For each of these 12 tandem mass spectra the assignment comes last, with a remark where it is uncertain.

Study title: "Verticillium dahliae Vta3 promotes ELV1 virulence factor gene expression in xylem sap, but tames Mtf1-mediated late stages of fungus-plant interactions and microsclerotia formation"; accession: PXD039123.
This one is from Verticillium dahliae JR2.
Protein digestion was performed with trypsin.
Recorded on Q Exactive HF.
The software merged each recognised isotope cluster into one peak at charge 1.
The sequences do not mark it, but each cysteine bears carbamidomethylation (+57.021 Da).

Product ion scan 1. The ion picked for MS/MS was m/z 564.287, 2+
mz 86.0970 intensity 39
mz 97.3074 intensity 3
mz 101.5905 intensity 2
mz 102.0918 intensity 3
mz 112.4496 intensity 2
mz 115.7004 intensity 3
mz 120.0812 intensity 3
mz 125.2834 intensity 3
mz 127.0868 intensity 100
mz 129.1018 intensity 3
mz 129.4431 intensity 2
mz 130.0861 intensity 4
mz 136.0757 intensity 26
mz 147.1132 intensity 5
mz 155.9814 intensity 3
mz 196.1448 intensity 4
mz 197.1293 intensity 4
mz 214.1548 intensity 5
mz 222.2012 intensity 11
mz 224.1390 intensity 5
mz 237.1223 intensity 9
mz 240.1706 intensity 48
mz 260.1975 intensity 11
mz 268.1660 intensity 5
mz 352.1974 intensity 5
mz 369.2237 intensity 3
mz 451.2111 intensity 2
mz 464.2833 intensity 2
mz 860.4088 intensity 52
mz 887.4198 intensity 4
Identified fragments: none
Peptide call: unassigned
Neutral mass: 1126.559 Da

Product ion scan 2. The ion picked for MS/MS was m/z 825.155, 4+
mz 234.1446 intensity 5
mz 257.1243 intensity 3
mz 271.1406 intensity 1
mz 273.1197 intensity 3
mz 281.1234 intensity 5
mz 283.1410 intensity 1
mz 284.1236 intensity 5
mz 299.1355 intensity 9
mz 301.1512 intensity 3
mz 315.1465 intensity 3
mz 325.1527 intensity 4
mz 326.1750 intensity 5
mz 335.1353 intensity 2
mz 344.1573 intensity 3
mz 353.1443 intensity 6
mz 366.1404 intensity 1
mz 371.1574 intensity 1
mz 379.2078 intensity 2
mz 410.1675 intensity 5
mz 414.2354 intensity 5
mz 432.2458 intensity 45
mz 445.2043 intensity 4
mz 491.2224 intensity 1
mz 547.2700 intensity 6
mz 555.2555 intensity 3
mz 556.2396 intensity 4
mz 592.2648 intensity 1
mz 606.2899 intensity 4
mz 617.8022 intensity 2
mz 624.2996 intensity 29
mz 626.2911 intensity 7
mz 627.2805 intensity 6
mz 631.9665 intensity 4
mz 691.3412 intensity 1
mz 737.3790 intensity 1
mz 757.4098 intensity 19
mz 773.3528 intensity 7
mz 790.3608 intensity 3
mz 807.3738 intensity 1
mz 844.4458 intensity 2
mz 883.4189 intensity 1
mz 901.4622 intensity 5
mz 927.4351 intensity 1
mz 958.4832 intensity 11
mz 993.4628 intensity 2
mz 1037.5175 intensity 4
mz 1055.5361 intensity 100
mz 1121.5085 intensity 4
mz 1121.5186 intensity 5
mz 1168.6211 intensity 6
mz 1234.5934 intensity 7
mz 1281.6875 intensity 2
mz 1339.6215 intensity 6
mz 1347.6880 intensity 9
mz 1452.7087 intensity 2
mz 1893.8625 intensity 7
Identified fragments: none
Peptide call: not identified
Neutral mass: 3296.591 Da

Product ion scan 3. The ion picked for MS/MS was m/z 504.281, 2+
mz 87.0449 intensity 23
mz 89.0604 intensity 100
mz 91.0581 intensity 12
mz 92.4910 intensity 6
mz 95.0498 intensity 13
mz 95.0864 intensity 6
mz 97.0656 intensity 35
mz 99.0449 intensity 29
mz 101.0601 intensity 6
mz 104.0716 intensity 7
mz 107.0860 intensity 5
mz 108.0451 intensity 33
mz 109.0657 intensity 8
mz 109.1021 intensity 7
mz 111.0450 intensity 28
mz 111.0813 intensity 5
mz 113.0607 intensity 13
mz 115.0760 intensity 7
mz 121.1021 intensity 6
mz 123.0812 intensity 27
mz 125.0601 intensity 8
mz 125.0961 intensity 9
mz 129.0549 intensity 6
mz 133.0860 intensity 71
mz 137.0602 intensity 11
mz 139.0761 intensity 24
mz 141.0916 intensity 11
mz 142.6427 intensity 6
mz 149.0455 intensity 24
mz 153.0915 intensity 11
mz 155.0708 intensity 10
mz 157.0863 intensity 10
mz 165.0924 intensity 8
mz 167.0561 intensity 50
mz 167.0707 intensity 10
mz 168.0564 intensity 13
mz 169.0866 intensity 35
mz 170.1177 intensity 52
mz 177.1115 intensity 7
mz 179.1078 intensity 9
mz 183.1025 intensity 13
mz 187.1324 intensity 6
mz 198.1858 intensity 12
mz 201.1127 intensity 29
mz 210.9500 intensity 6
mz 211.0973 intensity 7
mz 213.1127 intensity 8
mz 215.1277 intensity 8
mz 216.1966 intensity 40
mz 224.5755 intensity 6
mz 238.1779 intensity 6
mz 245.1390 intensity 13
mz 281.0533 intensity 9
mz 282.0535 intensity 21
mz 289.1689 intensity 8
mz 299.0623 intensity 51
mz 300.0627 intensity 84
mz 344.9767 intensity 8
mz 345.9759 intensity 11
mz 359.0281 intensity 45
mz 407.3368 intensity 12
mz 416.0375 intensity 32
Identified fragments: none
Peptide call: unidentified
Neutral mass: 1006.547 Da

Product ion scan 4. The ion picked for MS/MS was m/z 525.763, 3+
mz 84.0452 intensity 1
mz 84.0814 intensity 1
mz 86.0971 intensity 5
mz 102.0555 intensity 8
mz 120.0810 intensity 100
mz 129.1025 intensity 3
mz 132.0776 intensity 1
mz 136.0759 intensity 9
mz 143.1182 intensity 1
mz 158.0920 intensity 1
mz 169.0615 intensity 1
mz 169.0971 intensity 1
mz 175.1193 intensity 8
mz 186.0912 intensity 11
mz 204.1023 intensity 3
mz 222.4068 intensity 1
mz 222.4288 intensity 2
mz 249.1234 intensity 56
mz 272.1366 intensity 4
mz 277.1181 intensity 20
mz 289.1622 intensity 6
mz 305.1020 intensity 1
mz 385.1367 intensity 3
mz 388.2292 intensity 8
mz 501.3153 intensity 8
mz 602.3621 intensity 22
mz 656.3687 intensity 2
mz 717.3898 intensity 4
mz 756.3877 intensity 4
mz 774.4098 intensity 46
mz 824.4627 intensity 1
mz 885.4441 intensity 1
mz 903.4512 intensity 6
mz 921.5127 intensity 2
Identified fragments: none
Peptide call: unassigned
Neutral mass: 1574.267 Da

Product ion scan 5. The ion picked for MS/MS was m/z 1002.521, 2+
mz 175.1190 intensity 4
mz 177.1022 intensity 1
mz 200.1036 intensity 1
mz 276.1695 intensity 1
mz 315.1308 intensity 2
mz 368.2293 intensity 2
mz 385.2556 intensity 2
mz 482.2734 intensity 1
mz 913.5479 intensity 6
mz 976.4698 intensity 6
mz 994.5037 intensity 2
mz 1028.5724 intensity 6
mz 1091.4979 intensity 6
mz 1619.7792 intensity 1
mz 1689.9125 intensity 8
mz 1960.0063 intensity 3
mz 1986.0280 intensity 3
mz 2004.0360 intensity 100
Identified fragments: none
Peptide call: unassigned
Neutral mass: 2003.027 Da

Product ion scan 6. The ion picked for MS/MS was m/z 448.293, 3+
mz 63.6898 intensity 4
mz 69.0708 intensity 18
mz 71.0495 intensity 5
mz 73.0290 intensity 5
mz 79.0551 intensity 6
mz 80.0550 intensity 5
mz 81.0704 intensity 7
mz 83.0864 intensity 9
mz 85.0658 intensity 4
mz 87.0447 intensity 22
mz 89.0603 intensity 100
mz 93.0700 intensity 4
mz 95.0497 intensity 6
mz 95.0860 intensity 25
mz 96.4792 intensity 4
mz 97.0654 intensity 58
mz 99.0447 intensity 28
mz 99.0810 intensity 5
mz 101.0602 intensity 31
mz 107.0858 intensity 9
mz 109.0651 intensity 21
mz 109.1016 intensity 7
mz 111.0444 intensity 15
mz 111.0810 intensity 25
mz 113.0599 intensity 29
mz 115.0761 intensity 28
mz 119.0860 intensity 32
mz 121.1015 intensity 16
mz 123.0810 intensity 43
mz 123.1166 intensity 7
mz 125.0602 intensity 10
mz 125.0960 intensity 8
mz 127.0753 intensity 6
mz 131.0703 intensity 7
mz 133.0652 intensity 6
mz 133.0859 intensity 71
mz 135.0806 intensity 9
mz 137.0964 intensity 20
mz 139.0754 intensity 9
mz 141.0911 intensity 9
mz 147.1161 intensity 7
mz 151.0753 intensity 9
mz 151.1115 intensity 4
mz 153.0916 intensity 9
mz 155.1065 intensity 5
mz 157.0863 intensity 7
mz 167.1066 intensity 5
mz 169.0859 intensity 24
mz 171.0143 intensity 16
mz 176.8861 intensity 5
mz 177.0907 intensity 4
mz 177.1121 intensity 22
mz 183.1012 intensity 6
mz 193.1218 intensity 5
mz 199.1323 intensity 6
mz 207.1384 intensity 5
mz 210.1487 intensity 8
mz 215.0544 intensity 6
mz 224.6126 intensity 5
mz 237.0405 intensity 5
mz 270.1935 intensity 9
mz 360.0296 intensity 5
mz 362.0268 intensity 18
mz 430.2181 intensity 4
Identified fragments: none
Peptide call: none found
Neutral mass: 1341.857 Da

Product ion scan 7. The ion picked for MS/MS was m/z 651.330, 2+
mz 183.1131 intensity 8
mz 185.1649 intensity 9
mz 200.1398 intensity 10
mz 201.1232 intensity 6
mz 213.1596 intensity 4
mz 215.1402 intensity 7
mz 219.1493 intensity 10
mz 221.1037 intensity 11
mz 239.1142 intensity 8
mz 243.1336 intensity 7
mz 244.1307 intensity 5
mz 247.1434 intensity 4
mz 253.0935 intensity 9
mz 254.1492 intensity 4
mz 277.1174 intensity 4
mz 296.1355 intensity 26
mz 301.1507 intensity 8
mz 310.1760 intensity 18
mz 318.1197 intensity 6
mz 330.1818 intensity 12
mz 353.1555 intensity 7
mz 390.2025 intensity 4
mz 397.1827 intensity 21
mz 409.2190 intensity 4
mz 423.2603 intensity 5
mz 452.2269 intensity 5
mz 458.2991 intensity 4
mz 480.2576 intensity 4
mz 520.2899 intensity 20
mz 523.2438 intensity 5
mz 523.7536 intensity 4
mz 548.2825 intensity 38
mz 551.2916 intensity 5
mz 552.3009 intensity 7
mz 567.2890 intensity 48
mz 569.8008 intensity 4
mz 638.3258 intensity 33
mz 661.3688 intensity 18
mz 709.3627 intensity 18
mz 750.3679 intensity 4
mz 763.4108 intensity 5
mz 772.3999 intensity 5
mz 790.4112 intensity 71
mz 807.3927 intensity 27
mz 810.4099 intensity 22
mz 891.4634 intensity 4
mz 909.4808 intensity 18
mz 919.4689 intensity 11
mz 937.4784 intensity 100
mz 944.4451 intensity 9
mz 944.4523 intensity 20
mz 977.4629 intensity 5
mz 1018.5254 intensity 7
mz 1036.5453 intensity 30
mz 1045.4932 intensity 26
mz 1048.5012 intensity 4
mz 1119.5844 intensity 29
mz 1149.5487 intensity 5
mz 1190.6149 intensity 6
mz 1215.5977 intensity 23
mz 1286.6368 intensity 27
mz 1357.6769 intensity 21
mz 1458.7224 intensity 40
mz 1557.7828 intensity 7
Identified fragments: none
Peptide call: none found
Neutral mass: 1300.645 Da

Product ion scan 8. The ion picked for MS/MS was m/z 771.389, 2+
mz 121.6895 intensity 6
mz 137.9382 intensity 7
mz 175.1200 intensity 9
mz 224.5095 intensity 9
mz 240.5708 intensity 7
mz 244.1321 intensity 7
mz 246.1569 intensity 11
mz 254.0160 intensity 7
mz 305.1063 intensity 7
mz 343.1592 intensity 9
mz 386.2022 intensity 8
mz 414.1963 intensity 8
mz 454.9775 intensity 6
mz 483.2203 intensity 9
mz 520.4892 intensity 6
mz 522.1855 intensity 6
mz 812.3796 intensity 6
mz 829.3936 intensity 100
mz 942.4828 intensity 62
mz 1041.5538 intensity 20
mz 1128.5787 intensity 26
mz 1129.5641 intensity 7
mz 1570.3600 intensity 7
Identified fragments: none
Peptide call: not identified
Neutral mass: 1540.763 Da

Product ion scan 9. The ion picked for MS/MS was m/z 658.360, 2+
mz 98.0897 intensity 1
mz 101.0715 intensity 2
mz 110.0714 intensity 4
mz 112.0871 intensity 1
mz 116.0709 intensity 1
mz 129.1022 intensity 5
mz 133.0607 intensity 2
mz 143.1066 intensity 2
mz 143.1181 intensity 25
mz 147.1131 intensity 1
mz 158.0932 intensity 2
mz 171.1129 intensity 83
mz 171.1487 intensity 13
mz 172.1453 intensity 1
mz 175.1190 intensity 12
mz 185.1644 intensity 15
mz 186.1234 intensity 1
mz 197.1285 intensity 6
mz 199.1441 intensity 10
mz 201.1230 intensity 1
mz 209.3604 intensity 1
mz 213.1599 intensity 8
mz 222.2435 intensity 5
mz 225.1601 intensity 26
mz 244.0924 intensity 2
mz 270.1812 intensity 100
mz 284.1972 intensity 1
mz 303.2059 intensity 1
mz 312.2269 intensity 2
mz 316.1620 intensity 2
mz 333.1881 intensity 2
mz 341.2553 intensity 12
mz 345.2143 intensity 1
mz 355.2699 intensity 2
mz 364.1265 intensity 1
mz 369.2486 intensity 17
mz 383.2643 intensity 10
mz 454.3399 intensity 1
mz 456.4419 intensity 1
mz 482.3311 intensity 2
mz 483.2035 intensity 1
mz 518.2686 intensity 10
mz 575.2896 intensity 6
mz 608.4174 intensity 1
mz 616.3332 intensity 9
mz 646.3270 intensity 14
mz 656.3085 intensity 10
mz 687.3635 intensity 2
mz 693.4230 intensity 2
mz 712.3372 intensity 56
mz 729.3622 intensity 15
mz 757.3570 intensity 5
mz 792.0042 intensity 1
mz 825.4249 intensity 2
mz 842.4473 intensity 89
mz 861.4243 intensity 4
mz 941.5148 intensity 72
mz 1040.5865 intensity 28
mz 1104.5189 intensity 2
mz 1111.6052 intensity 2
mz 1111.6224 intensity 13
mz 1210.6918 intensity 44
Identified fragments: none
Peptide call: unassigned
Neutral mass: 1314.705 Da

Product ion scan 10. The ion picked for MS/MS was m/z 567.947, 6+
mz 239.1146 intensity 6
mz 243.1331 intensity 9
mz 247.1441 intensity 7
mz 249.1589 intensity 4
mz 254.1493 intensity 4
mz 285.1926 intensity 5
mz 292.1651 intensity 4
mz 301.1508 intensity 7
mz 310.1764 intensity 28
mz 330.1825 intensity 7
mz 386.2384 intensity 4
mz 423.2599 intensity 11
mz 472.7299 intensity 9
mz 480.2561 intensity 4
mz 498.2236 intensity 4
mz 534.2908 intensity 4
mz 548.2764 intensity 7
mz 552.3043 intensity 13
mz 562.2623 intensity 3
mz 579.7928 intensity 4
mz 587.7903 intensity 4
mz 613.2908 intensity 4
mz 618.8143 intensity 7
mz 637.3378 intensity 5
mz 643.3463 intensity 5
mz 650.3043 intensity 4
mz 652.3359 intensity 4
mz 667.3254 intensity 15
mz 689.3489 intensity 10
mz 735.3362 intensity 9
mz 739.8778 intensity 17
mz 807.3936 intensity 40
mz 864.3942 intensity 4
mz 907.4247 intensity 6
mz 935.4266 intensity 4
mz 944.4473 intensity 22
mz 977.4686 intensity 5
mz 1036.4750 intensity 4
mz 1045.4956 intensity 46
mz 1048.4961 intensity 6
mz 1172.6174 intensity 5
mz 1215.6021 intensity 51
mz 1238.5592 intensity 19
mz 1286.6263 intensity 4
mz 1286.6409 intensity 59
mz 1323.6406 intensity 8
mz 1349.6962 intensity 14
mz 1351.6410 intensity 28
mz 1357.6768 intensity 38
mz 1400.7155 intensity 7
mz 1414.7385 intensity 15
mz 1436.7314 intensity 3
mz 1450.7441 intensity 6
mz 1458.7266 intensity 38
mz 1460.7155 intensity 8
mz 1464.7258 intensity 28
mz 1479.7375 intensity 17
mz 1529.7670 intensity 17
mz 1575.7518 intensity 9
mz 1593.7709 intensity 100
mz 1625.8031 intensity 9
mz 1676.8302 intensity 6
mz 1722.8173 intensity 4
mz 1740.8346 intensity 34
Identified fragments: none
Peptide call: no reliable match
Neutral mass: 3401.638 Da

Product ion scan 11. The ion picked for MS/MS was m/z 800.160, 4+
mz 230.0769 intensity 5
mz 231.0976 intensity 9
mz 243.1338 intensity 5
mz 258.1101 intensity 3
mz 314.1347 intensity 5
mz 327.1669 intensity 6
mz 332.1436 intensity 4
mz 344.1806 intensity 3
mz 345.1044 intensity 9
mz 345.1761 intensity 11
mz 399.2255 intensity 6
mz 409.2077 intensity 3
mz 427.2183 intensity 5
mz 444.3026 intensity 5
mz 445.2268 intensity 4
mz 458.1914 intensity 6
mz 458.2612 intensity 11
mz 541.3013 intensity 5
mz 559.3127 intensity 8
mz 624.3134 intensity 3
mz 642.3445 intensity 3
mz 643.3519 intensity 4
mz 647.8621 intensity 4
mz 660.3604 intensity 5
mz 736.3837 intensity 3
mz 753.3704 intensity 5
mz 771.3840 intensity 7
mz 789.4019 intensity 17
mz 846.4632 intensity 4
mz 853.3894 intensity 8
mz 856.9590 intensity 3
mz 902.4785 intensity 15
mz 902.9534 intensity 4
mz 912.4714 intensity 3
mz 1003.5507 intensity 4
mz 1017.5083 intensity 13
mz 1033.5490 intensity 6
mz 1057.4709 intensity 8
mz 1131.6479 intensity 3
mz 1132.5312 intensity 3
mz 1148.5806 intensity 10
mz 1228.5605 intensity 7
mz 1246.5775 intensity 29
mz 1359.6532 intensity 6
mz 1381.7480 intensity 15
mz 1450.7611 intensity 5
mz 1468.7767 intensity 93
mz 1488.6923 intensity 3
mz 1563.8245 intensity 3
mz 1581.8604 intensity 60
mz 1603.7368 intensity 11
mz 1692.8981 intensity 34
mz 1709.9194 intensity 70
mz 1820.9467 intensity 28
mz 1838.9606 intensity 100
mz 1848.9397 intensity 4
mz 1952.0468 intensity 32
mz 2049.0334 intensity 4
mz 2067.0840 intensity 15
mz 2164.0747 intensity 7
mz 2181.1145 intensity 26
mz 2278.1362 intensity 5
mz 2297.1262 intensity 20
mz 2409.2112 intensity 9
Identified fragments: none
Peptide call: no reliable match
Neutral mass: 3196.611 Da

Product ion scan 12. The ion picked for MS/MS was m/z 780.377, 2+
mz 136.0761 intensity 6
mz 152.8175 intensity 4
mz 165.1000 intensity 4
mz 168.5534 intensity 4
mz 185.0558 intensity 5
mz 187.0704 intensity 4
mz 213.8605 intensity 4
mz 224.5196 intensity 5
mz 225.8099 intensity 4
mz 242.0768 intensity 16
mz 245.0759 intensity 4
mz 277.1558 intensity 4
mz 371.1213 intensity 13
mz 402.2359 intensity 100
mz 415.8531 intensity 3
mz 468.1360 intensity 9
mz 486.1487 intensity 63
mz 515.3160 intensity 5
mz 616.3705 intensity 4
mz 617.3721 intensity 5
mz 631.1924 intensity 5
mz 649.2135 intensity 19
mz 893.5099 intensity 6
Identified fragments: none
Peptide call: no reliable match
Neutral mass: 1558.739 Da